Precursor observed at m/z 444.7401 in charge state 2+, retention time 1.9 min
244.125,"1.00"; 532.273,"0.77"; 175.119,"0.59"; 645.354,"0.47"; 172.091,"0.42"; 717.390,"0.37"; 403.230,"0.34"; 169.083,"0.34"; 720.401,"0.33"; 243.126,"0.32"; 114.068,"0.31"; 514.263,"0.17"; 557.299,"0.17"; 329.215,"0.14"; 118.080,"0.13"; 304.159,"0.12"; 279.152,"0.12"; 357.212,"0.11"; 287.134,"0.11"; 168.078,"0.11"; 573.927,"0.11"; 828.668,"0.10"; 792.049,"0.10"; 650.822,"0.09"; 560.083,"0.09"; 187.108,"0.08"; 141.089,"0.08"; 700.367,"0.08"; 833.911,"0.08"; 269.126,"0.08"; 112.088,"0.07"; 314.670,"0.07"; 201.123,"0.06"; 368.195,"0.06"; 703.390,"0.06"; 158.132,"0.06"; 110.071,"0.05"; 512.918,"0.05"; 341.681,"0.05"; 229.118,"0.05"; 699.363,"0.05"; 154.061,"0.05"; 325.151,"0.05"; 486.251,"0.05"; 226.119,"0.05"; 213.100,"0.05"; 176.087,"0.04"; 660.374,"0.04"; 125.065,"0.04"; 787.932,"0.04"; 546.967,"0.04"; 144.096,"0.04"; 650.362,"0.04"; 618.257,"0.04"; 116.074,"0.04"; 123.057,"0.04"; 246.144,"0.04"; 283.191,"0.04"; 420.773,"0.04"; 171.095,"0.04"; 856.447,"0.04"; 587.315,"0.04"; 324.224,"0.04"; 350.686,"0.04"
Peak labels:
- y1+ +R, 175.119
- y2+ +E, 304.159
- y3+ +V, 403.230
- y4+ +E, 532.273
- y5+ +I, 645.354
- b2+ +SV, 187.108
- b3+ +G, 244.125
- b4+ +I, 357.212
- b5+ +E, 486.251
- y2-NH3+, 287.134
- y4-H2O+, 514.263
- y5-NH3++, 314.670
- b3-H2O+, 226.119
- a4+, 329.215
- int(EV-CO), 201.123
- int(EV), 229.118
- immonium R-NH3, 112.088
Top hit: SVGIEVER - 98%
Chemical formula: C37H65N11O14 | Mass error: -6.3 ppm | Share of listed intensity explained: 48% | Protein: Bridge-like lipid transfer protein family member 1 (BLTP1, Q2LD37) | Residues: 1206-1213 | Observed mass: 887.466 Da | Order not shown by the fragments: S1-V2

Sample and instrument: The specimen is from Homo sapiens. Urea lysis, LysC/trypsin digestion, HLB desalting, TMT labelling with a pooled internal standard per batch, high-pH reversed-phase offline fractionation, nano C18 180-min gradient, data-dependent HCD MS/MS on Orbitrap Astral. Enzyme: trypsin. MS instrument: Orbitrap Astral | fragmentation: HCD.